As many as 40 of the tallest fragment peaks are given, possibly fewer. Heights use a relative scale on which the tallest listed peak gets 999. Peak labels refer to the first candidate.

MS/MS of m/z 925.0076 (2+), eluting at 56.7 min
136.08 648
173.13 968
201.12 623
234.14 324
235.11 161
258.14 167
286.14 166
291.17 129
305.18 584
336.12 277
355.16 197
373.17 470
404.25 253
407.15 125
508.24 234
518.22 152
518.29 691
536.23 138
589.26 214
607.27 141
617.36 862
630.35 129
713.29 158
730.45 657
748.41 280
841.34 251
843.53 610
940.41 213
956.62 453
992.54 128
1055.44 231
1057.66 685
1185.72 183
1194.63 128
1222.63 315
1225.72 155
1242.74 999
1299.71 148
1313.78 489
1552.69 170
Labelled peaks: 234.14 y2+ +SK; 305.18 y3+ +A; 404.25 y4+ +V; 518.29 y5+ +N; 617.36 y6+ +V; 730.45 y7+ +I; 843.53 y8+ +L; 956.62 y9+ +L; 1057.66 y10+ +T; 1185.72 y11+ +Q; 1242.74 y12+ +G; 1313.78 y13+ +A; 201.12 b2+ +SL; 258.14 b3+ +G; 373.17 b4+ +D; 536.23 b5+ +Y; 607.27 b6+ +A; 1225.72 y12-NH3+; 355.16 b4-H2O+; 518.22 b5-H2O+; 589.26 b6-H2O+; 173.13 a2+; 508.24 a5+; 235.11 internal YA; 286.14 internal LGD; 336.12 internal GDY; 407.15 internal GDYA; 136.08 immonium Y
Candidates, best first: {"SLGDYAGQTLLIVNVASK": "very high"}
Elemental formula: C82H137N21O27
Calculated monoisotopic mass: 1847.9993 Da
Precursor mass error: +0.7 ppm
Share of listed intensity explained: 84%
Cleavages seen: 15 of 17
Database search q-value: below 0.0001
Protein's organism: Frankia alni

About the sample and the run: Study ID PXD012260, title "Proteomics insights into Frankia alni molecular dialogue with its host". The sample analysed here came from Frankia alni ACN14a. Sample details: strain: ACN14a. Cleavage enzyme: trypsin. Acquisition instrument: Q Exactive.